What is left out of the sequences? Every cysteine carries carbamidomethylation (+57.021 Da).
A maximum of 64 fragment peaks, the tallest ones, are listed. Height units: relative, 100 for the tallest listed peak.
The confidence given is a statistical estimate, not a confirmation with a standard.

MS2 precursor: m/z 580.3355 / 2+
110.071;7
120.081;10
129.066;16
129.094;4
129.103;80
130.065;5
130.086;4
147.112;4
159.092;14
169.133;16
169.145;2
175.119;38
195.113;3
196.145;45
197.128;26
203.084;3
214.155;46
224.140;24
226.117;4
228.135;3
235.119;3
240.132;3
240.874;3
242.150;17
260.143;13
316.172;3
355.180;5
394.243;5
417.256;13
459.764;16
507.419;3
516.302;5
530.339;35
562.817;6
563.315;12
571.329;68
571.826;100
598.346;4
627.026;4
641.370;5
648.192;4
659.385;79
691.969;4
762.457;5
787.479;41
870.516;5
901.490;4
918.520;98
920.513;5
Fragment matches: 175.119 y1; 417.256 y3; 530.339 y4; 659.385 y5; 787.479 y6; 394.243 y6^2; 918.520 y7; 459.764 y7^2; 516.302 y8^2; 242.150 b2; 641.370 y5-H2O; 901.490 y7-NH3; 224.140 b2-H2O; 355.180 b3-H2O; 214.155 a2; 571.329 precursor-H2O^2; 571.826 precursor-NH3^2; 228.135 internal LN; 260.143 internal MK
ID: QIMKELNKR [99%]
PTMs: none
Chemical formula: C49H90N16O14S
Precursor error: +1.8 ppm
Explained intensity: 67%
From protein: Transcription intermediary factor 1-beta (TRIM28, Q13263)
Location: 301-309
Protein's organism: Homo sapiens

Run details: Species of origin: Homo sapiens. The method of fragmentation was HCD.